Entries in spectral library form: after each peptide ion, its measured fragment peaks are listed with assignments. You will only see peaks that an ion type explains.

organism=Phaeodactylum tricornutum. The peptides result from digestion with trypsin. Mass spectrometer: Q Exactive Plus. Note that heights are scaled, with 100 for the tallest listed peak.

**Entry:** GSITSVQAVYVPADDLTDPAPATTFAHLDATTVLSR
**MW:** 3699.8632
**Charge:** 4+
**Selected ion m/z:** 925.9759
#Peak m/z	INTENSITY	Annotation
263.138	5	internal VY
270.144	9	internal PAT
284.124	27	internal PAD
299.171	9	internal VQA
334.176	8	internal AVY
359.192	6	b4
375.235	7	y3
399.150	55	internal PADD
512.234	14	internal PADDL
527.283	10	b6-H2O
556.805	5	y10++
613.280	8	internal PADDLT
676.403	5	y6
726.371	11	b8-H2O
744.388	8	b8
747.436	21	y7
766.908	9	y14++
802.421	5	y15++
825.450	10	b9-H2O
841.946	7	y16-H2O++
843.456	10	b9
850.950	72	y16++
851.452	85	y16++ M+1
862.463	25	y8
866.100	5	y25+++
866.437	13	y25+++ M+1
886.471	10	y17++
934.996	68	y18++
935.498	100	y18++ M+1
975.547	25	y9
988.510	7	b10-H2O
992.513	13	y19++
993.013	18	y19++ M+1
1006.515	7	b10
1007.522	7	b10 M+1
1043.036	11	y20++
1043.534	20	y20++ M+1
1087.578	6	b11-H2O
1105.581	8	b11
1112.606	33	y10
1183.643	22	y11
1330.710	13	y12
1431.757	13	y13
1532.818	8	y14
1533.811	8	y14 M+1
1700.897	17	y16
1868.978	9	y18
1869.979	12	y18 M+1
How sure: 0.99

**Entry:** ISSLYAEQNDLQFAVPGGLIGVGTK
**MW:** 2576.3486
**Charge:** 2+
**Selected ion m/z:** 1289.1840
#Peak m/z	INTENSITY	Annotation
201.122	2	b2
212.101	2	internal PGG
242.149	2	internal LQ
270.144	3	b3-H2O
288.151	3	b3
305.180	11	y3
325.186	2	internal AVPG
357.174	1	internal DLQ
383.225	2	b4-H2O
404.249	3	y4
438.269	6	internal PGGLI
451.217	3	internal SSLY
461.269	22	y5
574.352	6	y6
744.462	2	y8
764.367	2	b7
880.522	9	y10-H2O
898.532	100	y10
963.490	2	y19-NH3++
997.601	12	y11
1068.633	8	y12
1215.700	9	y13
1343.758	2	y14
1456.823	3	y15
1509.692	2	b13
1796.965	3	y18-NH3
How sure: 0.99